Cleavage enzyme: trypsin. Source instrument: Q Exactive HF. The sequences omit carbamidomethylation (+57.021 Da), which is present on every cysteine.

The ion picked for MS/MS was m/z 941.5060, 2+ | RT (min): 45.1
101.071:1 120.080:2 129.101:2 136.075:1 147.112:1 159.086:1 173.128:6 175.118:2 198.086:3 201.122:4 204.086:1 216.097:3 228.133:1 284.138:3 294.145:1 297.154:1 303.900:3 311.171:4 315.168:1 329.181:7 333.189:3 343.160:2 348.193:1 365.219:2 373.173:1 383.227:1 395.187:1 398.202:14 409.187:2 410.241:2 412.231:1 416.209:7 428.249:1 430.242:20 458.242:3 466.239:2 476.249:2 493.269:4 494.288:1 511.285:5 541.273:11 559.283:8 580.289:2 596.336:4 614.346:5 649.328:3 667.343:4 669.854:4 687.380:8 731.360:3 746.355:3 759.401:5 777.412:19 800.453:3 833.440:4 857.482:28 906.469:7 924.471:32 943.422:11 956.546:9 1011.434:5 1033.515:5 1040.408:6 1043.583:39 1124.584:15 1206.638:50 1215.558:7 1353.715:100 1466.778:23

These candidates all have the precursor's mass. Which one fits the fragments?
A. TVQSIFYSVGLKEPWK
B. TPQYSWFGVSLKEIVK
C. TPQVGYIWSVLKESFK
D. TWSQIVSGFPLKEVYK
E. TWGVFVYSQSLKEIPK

A

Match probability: 0.99
Fragment assignments: 101.071 Imm-Q; 120.080 Imm-F; 129.101 y(1)-18; 136.075 Imm-Y; 147.112 y(1); 173.128 a(2); 198.086 int(QS-18); 201.122 b(2); 216.097 int(QS); 228.133 int(VQ); 284.138 int(PW); 311.171 b(3)-18; 329.181 b(3); 333.189 y(2); 398.202 b(4)-18; 412.231 y(3)-18; 416.209 b(4); 428.249 int(VQSI); 430.242 y(3); 476.249 int(QSIF); 511.285 b(5)-18; 541.273 y(4)-18; 559.283 y(4); 687.380 y(5); 777.412 y(13)(2+); 800.453 y(6); 857.482 y(7); 956.546 y(8); 1043.583 y(9); 1206.638 y(10); 1353.715 y(11); 1466.778 y(12)